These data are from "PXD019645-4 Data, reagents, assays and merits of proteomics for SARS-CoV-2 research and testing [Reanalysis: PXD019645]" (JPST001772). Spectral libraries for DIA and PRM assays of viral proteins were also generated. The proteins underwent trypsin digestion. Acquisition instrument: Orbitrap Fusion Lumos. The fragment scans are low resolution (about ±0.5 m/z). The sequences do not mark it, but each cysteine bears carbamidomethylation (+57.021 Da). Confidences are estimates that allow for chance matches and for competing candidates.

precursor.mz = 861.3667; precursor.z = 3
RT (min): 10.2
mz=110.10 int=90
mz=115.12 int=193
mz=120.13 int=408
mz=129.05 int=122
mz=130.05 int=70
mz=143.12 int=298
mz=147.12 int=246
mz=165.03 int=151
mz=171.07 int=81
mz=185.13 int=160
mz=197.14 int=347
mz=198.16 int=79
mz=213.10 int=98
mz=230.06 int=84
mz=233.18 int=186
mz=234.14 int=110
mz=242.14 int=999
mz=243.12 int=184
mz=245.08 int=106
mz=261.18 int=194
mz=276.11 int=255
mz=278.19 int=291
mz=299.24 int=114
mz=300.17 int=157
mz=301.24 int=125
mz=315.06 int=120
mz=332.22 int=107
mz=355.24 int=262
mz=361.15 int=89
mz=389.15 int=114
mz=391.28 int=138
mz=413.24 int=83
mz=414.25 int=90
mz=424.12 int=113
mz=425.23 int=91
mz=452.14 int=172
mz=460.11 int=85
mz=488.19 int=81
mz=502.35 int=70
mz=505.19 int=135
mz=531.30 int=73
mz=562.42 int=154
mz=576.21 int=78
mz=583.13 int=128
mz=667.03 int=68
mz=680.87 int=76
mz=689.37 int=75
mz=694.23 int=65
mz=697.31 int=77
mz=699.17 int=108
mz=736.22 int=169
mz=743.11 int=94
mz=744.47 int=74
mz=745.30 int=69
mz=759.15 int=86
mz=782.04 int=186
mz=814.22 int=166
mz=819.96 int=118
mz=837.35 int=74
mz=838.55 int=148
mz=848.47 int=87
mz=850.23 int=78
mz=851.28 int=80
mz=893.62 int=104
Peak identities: 147.12: y1 +K, 278.19: y2 +M, 391.28: y3 +L, 505.19: y4 +N, 576.21: y5 +A, 736.22: y6 +C, 819.96: y13^2, 848.47: y14^2 +G, 694.23: y17^3 +QPC, 143.12: b2 +AA, 242.14: b3 +V, 355.24: b4 +L, 502.35: b5 +F, 261.18: y2-NH3, 115.12: a2, 110.10: imm(H), 120.13: imm(F)
Best candidate: AAVLFQPCGHMCACENCANLMK
Estimated confidence: very high, 99%
Modified residues: only the fixed ones; Chemical formula: C105H168N32O32S6; Cleavages seen: 12 of 21; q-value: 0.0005; Order not fixed by the main ion series: Q6-C8, H10-N16